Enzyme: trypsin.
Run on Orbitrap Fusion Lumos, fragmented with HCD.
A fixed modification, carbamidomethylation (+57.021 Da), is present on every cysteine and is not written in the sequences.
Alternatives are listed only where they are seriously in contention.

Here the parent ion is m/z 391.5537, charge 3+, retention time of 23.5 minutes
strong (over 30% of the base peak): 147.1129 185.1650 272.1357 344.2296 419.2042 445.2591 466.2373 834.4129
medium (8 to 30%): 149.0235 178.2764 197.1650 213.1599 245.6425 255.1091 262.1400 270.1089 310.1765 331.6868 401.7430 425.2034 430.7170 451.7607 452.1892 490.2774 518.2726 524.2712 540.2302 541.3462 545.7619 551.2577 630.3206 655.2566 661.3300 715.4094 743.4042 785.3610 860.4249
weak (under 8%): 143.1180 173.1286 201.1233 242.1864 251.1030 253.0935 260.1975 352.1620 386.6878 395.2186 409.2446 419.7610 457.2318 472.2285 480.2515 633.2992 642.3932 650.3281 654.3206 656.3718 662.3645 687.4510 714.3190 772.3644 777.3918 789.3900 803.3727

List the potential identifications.
KLPGDDRLMK
How sure: 98%
Other possibilities: none

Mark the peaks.
466.24: y8 2+, 147.11: y1, 834.41: y7, 331.69: y5 2+, 662.36: y5, 777.39: y6, 242.19: b2, 457.23: y8-H2O 2+

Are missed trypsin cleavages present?
Missed cleavage count: 2; located after K1 and R7.